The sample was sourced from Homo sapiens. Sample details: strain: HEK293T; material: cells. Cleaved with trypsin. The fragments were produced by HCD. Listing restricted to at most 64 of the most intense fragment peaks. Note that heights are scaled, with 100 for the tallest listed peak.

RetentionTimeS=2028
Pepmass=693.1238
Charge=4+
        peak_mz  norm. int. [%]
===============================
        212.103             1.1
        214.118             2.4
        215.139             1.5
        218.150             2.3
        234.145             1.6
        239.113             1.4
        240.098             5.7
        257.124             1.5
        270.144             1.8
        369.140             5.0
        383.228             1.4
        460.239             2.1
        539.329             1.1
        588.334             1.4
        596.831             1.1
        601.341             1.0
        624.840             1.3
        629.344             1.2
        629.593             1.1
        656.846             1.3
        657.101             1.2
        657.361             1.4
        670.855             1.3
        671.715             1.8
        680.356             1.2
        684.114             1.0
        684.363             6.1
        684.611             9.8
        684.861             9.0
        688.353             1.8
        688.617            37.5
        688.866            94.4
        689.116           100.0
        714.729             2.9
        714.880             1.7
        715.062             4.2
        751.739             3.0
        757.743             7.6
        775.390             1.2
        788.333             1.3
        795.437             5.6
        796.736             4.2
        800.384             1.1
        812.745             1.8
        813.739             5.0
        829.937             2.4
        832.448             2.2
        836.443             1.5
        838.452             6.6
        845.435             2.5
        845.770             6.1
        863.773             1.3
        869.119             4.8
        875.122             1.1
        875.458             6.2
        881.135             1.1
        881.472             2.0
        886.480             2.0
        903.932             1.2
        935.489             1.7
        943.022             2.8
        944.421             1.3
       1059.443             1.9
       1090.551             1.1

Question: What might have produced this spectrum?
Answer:
- QQEIEEKLIEEETARRVEELVAK	confident

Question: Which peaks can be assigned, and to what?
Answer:
mz,ion
689.116,prec-NH3^4+ M+1
688.866,prec-NH3^4+
688.617,prec-H2O^4+
757.743,y19^3+
838.452,y21^3+
240.098,b2-NH3
795.437,y20^3+
369.140,b3-NH3
715.062,y18^3+ M+1
714.729,y18^3+
943.022,y16^2+
829.937,y14^2+
218.150,y2
881.472,y22^3+ M+1
886.480,y15^2+
671.715,y17^3+
257.124,b2
239.113,b2-H2O
875.122,b22^3+
800.384,b13^2+
881.135,y22^3+
596.831,y20^4+